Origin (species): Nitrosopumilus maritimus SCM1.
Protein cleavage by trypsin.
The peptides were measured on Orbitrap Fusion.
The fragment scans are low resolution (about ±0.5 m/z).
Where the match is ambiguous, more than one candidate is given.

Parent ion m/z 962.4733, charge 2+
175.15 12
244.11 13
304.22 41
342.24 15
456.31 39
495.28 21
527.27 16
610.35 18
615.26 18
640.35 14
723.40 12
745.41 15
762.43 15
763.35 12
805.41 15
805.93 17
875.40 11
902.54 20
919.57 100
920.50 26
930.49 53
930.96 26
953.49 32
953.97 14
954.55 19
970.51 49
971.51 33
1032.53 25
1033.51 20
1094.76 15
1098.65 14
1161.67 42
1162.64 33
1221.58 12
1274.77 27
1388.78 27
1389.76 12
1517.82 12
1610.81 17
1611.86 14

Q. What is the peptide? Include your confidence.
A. ENYENLELPVLDNSFK
Assignment confidence: confident

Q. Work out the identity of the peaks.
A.
m/z 919.57: y8
m/z 1161.67: y10
m/z 1162.64: y10 isotope
m/z 953.49: precursor-H2O 2+
m/z 1388.78: y12
m/z 1274.77: y11
m/z 920.50: y8 isotope
m/z 1032.53: y9
m/z 495.28: y4
m/z 902.54: y8-NH3
m/z 1033.51: y9 isotope
m/z 610.35: y5
m/z 805.41: y7-NH3
m/z 745.41: b6-H2O
m/z 244.11: b2
m/z 1389.76: y12 isotope
m/z 763.35: b6
m/z 1517.82: y13
m/z 723.40: y6
m/z 875.40: b7-NH3

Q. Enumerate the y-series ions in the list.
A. y4, y5, y6, y8, y9, y10, y11, y12 and y13.

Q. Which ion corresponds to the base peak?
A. That peak, m/z 919.57, is y8: the last 8 residues (PVLDNSFK), charge 1+.